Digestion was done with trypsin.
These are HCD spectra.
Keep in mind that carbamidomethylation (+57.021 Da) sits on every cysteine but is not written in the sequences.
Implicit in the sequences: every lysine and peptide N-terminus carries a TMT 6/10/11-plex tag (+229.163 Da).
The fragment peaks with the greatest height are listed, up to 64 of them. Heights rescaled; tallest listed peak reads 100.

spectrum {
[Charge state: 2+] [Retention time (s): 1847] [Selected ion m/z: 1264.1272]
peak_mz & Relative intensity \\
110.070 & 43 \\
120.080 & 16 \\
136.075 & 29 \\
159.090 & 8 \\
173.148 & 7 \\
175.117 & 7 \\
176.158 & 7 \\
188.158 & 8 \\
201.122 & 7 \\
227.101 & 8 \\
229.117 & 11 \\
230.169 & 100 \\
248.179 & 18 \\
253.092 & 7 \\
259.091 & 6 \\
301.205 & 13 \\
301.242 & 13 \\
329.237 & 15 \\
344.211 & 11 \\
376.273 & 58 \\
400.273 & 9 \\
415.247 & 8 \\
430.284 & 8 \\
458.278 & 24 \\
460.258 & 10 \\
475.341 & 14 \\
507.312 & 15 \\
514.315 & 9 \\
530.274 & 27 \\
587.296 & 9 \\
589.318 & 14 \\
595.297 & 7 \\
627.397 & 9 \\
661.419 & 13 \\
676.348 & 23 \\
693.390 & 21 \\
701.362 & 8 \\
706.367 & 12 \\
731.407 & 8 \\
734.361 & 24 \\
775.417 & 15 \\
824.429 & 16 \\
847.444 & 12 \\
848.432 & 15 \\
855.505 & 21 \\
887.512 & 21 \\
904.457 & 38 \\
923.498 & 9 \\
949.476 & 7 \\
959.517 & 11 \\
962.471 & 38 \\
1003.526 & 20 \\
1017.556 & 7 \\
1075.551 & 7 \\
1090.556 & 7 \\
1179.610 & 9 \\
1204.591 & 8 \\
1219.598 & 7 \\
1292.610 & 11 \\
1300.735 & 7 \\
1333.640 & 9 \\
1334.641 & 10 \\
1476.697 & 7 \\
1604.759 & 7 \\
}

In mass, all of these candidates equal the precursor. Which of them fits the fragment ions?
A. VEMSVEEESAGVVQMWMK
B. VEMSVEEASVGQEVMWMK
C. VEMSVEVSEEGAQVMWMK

Option C: VEMSVEVSEEGAQVMWMK.

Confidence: confident, 98%
Peak identities: 159.090 -> immonium W | 230.169 -> tag ion | 301.242 -> a1 | 329.237 -> b1 | 376.273 -> y1 | 430.284 -> a2 | 458.278 -> b2 | 507.312 -> y2 | 589.318 -> b3 | 676.348 -> b4 | 693.390 -> y3 | 775.417 -> b5 | 824.429 -> y4 | 904.457 -> b6 | 923.498 -> y5 | 1003.526 -> b7 | 1090.556 -> b8 | 1179.610 -> y8 | 1219.598 -> b9 | 1476.697 -> b12 | 1604.759 -> b13